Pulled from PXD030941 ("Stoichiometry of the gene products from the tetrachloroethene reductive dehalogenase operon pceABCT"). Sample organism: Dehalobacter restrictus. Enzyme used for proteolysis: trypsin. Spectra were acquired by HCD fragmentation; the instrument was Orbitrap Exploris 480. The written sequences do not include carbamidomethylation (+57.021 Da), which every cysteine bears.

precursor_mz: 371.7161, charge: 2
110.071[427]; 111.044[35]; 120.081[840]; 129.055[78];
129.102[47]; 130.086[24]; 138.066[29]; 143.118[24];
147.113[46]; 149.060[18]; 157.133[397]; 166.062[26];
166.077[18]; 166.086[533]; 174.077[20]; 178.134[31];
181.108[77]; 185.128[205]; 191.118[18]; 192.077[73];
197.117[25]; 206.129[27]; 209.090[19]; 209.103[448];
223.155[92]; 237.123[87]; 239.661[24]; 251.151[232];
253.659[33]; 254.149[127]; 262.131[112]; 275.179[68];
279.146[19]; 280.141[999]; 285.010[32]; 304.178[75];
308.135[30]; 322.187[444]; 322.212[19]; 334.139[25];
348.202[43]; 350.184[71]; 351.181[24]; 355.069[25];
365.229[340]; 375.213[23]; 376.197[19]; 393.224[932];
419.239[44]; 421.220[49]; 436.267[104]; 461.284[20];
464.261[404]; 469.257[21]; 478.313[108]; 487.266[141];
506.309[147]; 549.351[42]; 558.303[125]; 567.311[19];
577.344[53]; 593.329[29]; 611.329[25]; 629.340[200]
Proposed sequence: LAAHLAF
Match confidence: high
Modified residues: none
Chemical formula: C36H55N9O8
Calculated mass: 741.4174 Da
Precursor mass error: +0.4 ppm
Matched intensity: 78%
Backbone bonds with an ion: 6 of 6
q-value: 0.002
Species: Dehalobacter restrictus
Termini: one end was not made by the enzyme
Order not fixed by the main ion series: none
Fragment matches: y1 at 166.086; y2 at 237.123; y4 at 487.266; y5 at 558.303; y6 at 629.340; b2 at 185.128; b4 at 393.224; b4++ at 197.117; b5 at 506.309; b5++ at 253.659; b6 at 577.344; y4-H2O at 469.257; b4-H2O at 375.213; a2 at 157.133; a4 at 365.229; a5 at 478.313; a6 at 549.351; AH-CO internal at 181.108; AH internal at 209.103; HL-CO internal at 223.155; HL internal at 251.151; AAH internal at 280.141; AHL internal at 322.187; immonium H at 110.071; immonium F at 120.081